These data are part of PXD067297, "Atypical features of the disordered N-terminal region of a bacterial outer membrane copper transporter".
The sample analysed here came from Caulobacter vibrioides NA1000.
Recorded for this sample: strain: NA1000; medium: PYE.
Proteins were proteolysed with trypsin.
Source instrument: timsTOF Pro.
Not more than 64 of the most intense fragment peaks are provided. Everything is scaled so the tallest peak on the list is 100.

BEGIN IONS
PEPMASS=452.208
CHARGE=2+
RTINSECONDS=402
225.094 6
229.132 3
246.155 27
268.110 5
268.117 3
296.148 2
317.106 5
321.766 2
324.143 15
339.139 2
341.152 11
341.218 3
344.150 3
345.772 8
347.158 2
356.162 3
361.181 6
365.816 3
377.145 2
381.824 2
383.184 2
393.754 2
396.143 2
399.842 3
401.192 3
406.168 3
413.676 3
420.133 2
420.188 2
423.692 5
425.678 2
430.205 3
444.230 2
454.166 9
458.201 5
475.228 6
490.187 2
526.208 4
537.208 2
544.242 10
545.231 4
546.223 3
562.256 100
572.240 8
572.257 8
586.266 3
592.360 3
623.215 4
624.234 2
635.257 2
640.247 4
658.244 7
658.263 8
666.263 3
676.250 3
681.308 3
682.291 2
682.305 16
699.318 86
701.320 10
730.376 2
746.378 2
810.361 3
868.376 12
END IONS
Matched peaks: 229.132 y2-NH3+, 246.155 y2+, 317.106 SND internal, 324.143 b3-H2O+, 339.139 HSN internal, 341.152 y6-H2O++, 344.150 y3-NH3+, 361.181 y3+, 423.692 y7++, 454.166 HSND internal, 458.201 y4-NH3+, 475.228 y4+, 526.208 b5-NH3+, 544.242 y5-H2O+, 545.231 y5-NH3+, 562.256 y5+, 640.247 b6-H2O+, 658.263 b6+, 681.308 y6-H2O+, 682.291 y6-NH3+, 699.318 y6+
Likeliest peptide: GFHSNDAR
Est. probability: 0.99
Runners-up: -
PTMs: none
Formula: C37H54N14O13
Matched intensity: 65%
Protein match: TonB-dependent receptor (CCNA_01203, A0A0H3C6R8)
Protein positions: 437-444